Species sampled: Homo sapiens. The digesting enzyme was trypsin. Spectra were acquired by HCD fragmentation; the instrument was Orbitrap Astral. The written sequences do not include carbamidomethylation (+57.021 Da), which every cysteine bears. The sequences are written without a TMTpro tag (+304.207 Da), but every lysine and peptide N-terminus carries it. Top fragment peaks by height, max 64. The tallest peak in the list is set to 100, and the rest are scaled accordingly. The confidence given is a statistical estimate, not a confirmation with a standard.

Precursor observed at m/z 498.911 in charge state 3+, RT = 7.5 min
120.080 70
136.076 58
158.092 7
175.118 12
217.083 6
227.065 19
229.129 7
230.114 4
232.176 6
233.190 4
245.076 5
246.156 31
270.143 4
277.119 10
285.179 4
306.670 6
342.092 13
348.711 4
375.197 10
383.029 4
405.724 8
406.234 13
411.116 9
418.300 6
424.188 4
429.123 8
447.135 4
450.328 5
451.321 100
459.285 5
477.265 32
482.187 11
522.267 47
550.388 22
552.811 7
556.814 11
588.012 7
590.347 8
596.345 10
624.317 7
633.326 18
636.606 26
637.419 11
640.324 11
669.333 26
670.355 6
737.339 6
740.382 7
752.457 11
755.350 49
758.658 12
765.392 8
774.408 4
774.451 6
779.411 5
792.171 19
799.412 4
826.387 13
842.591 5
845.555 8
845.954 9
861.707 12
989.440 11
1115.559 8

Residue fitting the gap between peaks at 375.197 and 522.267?
The gap is 147.070, which matches phenylalanine (F), residue mass 147.068.

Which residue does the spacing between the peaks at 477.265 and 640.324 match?
Taking the difference yields 163.059, in agreement with tyrosine (Y), residue mass 163.063.

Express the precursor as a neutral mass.
M = (m/z − 1.00728) × 3 = 1493.711 Da.

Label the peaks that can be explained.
{"175.118": "y1 +R", "246.156": "y2 +A", "375.197": "y3 +E", "522.267": "y4 +F", "669.333": "y5 +F", "477.265": "b2 +GD", "640.324": "b3 +Y", "755.350": "b4 +D", "826.387": "b5 +A", "158.092": "y1-NH3", "229.129": "y2-NH3", "737.339": "b4-H2O", "277.119": "int FE", "424.188": "int FFE", "120.080": "imm F", "136.076": "imm Y"}

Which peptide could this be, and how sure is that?
GDYDAFFEAR
Confidence: confident, 99%

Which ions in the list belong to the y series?
y1, y2, y3, y4 and y5.

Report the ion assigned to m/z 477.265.
You are looking at b2 at m/z 477.265, which corresponds to the first 2 residues (GD), charge 1+.